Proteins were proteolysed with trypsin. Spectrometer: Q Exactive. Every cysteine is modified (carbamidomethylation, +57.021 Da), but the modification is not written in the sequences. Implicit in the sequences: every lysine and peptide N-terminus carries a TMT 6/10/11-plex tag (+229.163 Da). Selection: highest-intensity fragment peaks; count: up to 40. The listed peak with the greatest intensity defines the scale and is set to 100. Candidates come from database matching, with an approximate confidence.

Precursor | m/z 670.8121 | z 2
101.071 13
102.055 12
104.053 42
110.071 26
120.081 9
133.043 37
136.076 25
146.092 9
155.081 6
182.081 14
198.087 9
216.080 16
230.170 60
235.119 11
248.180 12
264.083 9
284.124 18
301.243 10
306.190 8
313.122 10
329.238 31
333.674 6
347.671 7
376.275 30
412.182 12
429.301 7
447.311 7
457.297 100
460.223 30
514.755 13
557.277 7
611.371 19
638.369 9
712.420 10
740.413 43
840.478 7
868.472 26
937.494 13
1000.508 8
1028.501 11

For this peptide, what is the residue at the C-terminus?
That is tyrosine (Y).

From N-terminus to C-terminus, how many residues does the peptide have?
Residues: 9.

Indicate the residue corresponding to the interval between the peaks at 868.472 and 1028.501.
The residue mass of cysteine (C) with carbamidomethylation is 160.031, which matches the gap of 160.029.

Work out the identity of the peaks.
182.081: y1 +Y; 313.122: y2 +M; 329.238: b1 +V; 457.297: b2 +Q; 611.371: b4 +PG; 740.413: b5 +E; 868.472: b6 +Q; 1028.501: b7 +C; 301.243: a1; 429.301: a2; 712.420: a5; 840.478: a6; 1000.508: a7; 155.081: int. PG; 284.124: int. PGE; 412.182: int. QPGE; 101.071: immonium Q; 102.055: immonium E; 104.053: immonium M; 133.043: immonium C(cam); 136.076: immonium Y; 230.170: intact tag

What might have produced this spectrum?
  VQPGEQCMY 0.99